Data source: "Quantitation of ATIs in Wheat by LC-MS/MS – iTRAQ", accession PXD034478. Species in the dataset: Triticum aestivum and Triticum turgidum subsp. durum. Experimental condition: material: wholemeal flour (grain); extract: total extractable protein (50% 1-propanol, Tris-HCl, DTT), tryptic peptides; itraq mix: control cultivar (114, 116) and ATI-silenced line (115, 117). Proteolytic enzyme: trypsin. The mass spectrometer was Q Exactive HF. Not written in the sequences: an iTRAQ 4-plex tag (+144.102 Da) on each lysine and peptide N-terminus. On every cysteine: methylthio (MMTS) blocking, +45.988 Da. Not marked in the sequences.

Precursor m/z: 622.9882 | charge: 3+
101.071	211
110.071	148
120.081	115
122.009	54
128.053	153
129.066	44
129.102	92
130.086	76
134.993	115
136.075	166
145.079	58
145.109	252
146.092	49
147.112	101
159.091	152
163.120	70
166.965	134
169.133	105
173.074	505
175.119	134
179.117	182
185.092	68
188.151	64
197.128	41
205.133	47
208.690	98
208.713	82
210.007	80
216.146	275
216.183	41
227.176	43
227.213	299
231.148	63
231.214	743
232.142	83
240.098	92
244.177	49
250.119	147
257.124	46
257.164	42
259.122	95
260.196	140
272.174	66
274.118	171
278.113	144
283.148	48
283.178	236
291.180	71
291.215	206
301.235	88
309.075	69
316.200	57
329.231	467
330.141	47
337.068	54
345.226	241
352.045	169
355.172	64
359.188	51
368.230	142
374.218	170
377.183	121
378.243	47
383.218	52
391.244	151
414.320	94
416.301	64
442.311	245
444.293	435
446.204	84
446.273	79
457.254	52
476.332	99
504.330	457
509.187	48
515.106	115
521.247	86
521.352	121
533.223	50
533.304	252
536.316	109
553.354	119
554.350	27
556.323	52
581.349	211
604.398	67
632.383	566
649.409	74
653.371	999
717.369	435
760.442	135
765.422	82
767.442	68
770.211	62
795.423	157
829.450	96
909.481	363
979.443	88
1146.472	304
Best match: VFLQQQCIPVAM[Oxidation]QR
Confidence: 0.99
Also possible: none
Share of listed intensity explained: 26%
Precursor neutral mass: 1865.943 Da
Residues the ladder does not order: C7-I8, P9-V10, A11-Q13
Explained peaks:
653.37  y6-CH4SO
632.38  b4
504.33  b3
717.37  y6
145.11  whole tag
101.07  imm Q
391.24  b2
760.44  b5
175.12  y1
120.08  imm F
476.33  a3
979.44  y8
521.25  y4
359.19  y6 2+
244.18  b1
216.18  a1